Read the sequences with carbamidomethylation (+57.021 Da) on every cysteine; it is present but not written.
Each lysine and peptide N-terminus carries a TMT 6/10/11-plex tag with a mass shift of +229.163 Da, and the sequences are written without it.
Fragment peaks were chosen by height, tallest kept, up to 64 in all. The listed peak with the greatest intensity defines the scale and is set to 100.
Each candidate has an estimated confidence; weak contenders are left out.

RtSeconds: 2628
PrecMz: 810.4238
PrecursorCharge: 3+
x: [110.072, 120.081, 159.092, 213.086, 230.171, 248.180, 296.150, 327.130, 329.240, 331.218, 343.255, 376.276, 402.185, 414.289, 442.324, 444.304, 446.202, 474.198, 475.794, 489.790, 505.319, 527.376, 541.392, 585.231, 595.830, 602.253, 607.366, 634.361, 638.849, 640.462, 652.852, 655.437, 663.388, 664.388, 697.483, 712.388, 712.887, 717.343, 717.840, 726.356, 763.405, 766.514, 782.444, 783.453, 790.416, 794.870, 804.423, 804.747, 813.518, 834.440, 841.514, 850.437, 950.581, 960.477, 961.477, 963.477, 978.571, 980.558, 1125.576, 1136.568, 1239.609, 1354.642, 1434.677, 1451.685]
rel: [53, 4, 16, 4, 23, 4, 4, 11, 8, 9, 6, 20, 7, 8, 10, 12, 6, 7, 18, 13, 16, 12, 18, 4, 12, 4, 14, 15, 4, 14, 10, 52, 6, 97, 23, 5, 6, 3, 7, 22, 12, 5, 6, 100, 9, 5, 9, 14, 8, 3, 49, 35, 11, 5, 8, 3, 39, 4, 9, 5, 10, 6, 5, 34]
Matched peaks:
376.276	y1
505.319	y2
634.361	y3
763.405	y4
850.437	y5
1239.609	y8
1354.642	y9
1451.685	y10
794.870	y11^2
343.255	b1
414.289	b2
527.376	b3
655.437	b4
841.514	b5
978.571	b6
489.790	b6^2
595.830	b8^2
652.852	b9^2
790.416	b11^2
960.477	y6-18
961.477	y6-17
717.343	y10-18^2
717.840	y10-17^2
813.518	a5
950.581	a6
804.423	precursor-18^3
804.747	precursor-17^3
213.086	int PD
327.130	int PDN
474.198	int PDNF
110.072	immonium H
120.081	immonium F
159.092	immonium W
230.171	cleaved tag
Match: LALQWHPDNFQSEEEK
Reliability: 99%
Alternative assignments: n/a
Modified residues: only the fixed ones | Precursor mass error: +2.8 ppm | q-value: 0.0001 | Protein: DnaJ homolog subfamily C member 3 (Dnajc3, Q9R0T3) | Location: 417-432 | Taxon: Rattus norvegicus | Neutral mass: 2428.250 Da

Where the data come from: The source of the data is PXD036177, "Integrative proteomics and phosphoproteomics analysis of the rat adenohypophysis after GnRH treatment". Sample: Rattus norvegicus. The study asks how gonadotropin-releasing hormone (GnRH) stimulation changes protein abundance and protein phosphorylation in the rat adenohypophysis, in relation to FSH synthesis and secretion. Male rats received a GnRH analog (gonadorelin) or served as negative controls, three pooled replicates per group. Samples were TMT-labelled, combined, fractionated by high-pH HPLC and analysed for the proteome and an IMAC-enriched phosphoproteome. Experimental condition: material: adenohypophysis; multiplexed conditions: negative control and GnRH (gonadorelin) treated. The proteins underwent trypsin digestion. Acquisition: HCD on Q Exactive HF.